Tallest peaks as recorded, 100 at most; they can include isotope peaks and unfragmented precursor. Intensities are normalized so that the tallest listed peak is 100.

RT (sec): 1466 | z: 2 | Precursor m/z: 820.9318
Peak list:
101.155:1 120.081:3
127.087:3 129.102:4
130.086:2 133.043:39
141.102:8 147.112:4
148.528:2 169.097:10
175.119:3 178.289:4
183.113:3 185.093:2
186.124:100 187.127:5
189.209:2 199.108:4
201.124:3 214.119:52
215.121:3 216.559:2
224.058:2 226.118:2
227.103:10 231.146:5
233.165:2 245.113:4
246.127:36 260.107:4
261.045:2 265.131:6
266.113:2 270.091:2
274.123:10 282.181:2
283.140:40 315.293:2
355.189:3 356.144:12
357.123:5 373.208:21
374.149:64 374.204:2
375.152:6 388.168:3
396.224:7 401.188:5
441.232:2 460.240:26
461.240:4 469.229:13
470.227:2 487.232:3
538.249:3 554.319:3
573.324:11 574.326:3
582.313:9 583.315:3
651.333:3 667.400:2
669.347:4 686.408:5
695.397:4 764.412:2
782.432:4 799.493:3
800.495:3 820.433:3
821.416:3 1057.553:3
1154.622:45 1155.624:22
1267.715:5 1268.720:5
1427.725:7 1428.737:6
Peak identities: y1 (147.11); y3 (373.21); y4 (460.24); y5 (573.32); y6 (686.41); y7 (799.49); y10 (1154.62); y11 (1267.72); b2 (214.12); b3 (374.15); b4 (487.23); y1-18 (129.10); y1-17 (130.09); b3-17 (357.12); a2 (186.12); int LS-18 (183.11); int SP (185.09); int PE-28 (199.11); int LS (201.12); int PE (227.10); int C(+57.02)L-28 (246.13); int VC(+57.02) (260.11); int C(+57.02)L (274.12); int PEE (356.14); int LPEE (469.23); int PEELI (582.31); int PEELIL (695.40); imm. C(cam) (133.04); a2 isotope (187.13); b2 isotope (215.12); b3 isotope (375.15); y4 isotope (461.24); y5 isotope (574.33); int PEELI isotope (583.32); y10 isotope (1155.62); y11 isotope (1268.72)
Call: NVC(+57.02)LPEELILSPEK 99%
Mods: carbamidomethylation on C3
Calculated mass: 1639.8491 Da
Error: -0.0 ppm
Bonds covered: 9 of 13

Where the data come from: The sample originates from Xenopus laevis. Sample conditions: material: egg extract replicating chromatin; fraction: band 08. enzyme=trypsin. The measurements were made on Orbitrap Fusion Lumos.